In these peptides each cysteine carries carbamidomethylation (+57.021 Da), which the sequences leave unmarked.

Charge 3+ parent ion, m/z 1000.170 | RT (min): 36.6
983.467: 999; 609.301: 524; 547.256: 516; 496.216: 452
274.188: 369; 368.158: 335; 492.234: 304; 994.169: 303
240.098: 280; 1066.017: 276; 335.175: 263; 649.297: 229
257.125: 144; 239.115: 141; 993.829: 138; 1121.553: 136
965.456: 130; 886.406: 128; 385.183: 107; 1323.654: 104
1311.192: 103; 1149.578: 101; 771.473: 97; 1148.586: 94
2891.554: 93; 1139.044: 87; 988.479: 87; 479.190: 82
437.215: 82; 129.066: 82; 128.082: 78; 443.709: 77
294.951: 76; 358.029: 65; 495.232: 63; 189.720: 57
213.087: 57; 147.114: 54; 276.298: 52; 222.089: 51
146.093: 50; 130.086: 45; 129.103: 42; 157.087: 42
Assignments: y(1)-H2O (129.103), y(1)-NH3 (130.086), y(1) (147.114), internal-PD (213.087), b(2)-H2O (239.115), b(2)-NH3 (240.098), b(2) (257.125), y(3) (335.175), b(3)-NH3 (368.158), b(3) (385.183), internal-PPGGQ (437.215), y(9)^2 (443.709), y(10)^2 (492.234), b(4)-H2O (495.232), b(4)-NH3 (496.216), y(5) (547.256), b(5)-NH3 (609.301), y(9) (886.406), y(10)-H2O (965.456), y(10) (983.467), precursor-H2O^3 (993.829), precursor-NH3^3 (994.169), y(22)^2 (1066.017), b(26)-NH3^2 (1323.654)
Sequence: QQQQLLQPRPSPVGSSGPEPPGGQPDGMK at M+1
P(correct): 0.90
PTMs: none; Matched intensity: 73%; Cleavages seen: 8 of 28; Source protein: CUGBP Elav-like family member 5 (CELF5, Q8N6W0); Protein positions: 12-40; Protein's organism: Homo sapiens

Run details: Species of origin: Homo sapiens. The proteins were cleaved with trypsin. Precursor fragmentation: HCD.